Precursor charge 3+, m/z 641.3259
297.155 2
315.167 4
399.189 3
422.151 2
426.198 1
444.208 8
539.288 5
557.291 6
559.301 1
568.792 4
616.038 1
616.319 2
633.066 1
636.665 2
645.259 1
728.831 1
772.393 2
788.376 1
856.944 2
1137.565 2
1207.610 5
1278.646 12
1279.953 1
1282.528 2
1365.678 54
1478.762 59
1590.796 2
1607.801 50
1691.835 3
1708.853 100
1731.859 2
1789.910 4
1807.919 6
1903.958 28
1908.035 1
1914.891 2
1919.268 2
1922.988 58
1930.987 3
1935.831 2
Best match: none found
Precursor neutral mass: 1920.956 Da

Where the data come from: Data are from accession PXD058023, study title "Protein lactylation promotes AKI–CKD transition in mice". The analysed material came from Mus musculus. Recorded for this sample: material: kidney. The proteins underwent trypsin digestion. Recorded on timsTOF Pro. Fragment peaks have been charge-reduced to 1+ wherever their charge could be determined.